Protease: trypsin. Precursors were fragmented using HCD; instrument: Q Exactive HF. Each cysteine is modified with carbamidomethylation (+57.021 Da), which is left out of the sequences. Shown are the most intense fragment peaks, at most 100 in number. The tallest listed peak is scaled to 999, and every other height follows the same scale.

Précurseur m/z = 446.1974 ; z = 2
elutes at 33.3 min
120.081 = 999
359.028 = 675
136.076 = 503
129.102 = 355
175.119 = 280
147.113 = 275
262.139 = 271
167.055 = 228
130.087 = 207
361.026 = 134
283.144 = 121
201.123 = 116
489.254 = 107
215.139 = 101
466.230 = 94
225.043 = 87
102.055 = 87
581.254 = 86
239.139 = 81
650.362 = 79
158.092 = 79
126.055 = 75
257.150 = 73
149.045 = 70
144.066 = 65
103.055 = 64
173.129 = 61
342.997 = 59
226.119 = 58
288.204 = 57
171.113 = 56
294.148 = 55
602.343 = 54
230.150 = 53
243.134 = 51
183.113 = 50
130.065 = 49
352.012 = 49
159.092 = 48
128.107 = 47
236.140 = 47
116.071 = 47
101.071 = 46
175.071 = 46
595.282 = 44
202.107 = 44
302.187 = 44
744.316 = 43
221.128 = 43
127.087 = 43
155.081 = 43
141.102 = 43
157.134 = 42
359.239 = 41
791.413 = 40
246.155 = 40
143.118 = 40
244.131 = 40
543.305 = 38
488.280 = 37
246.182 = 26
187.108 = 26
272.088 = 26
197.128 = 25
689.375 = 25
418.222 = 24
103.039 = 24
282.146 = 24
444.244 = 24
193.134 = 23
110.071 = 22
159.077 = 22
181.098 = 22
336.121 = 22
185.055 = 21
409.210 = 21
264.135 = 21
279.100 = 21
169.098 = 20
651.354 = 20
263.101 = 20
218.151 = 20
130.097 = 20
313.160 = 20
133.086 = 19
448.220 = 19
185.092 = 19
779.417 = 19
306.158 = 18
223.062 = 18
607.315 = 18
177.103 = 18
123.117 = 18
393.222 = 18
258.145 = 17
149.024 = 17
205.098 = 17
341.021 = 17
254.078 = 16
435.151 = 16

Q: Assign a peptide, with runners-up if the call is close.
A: FYDGFDK
Estimated confidence: 0.99

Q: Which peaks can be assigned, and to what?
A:
m/z 120.081: Imm-F
m/z 129.102: y1-H2O
m/z 130.087: y1-NH3
m/z 136.076: Imm-Y
m/z 147.113: y1
m/z 244.131: y2-H2O
m/z 262.139: y2
m/z 283.144: a2
m/z 336.121: internal-YDG
m/z 409.210: y3
m/z 435.151: internal-DGFD
m/z 448.220: y4-H2O
m/z 466.230: y4
m/z 581.254: y5
m/z 744.316: y6

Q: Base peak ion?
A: You are looking at Imm-F at m/z 120.081, which corresponds to the immonium ion of phenylalanine.